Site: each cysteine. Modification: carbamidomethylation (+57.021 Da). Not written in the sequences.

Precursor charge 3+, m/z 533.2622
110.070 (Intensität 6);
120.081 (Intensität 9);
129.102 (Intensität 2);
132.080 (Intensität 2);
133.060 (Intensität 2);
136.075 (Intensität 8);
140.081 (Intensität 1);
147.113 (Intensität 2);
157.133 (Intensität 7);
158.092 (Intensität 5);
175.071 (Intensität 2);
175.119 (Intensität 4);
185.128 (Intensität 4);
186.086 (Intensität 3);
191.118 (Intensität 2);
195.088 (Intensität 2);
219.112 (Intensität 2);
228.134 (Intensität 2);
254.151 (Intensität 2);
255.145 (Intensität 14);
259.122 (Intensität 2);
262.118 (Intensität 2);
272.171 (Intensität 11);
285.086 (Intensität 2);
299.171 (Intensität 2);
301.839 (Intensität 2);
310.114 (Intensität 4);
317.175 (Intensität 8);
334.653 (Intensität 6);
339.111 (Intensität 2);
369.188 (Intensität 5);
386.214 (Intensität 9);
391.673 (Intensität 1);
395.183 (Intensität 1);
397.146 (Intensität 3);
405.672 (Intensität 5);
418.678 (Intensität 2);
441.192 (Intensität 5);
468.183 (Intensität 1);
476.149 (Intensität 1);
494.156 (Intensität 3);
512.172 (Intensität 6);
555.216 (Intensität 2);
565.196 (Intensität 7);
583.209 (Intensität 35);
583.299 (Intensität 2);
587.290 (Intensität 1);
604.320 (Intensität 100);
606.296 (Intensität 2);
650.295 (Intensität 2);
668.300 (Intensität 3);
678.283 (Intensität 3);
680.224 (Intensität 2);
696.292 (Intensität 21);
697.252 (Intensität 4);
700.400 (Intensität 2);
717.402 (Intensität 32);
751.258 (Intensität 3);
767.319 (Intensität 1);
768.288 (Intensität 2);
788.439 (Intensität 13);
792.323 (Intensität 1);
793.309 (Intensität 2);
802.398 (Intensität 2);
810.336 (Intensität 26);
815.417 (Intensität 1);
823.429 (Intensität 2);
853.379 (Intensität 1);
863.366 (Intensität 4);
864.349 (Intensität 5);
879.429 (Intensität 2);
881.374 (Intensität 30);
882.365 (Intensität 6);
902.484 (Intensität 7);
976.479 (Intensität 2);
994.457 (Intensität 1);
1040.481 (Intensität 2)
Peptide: N(+0.98)GHSDAINALAFNPR
Posterior probability: 0.98
PTMs: deamidation on N1
Molecular formula: C68H104N22O23
Calculated monoisotopic mass: 1596.7645 Da
Precursor error: +0.2 ppm
Source protein: Histone-binding protein RBBP4-like N-terminal domain-containing protein (SMACR_06531, A0A8S8ZW92)
Position in protein: 285-299
Organism: Sordaria macrospora
Observed mass: 1596.765 Da
Ion assignments:
110.070,H immonium
120.081,F immonium
157.133,int AI-CO
158.092,y1-NH3+
175.119,y1+
185.128,int AI
186.086,int NA
191.118,int AF-CO
195.088,int GH
219.112,int AF
228.134,int IN
255.145,y2-NH3+
262.118,int FN
272.171,y2+
299.171,int AIN
310.114,b3+
369.188,y3-NH3+
386.214,y3+
397.146,b4+
405.672,b8++
441.192,b9++
512.172,b5+
555.216,a6+
565.196,b6-H2O+
583.209,b6+
587.290,y5-NH3+
604.320,y5+
668.300,a7+
678.283,b7-H2O+
696.292,b7+
717.402,y6+
788.439,y7+
792.323,b8-H2O+
793.309,b8-NH3+
810.336,b8+
853.379,a9+
863.366,b9-H2O+
864.349,b9-NH3+
881.374,b9+
902.484,y8+
994.457,b10+

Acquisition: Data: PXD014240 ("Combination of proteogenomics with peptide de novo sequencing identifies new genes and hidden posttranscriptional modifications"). This sample is of Sordaria macrospora origin. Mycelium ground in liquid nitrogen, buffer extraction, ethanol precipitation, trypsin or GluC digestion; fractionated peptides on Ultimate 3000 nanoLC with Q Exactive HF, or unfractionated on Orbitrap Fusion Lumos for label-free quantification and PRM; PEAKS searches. Conditions of this sample: strain: R19027 (wild type); genotype: wild type; genome: PRJNA391581; material: mycelium; time: 7 days; medium: BMM liquid medium; method: trypsin digestion, pH 8. Digestion protease: trypsin.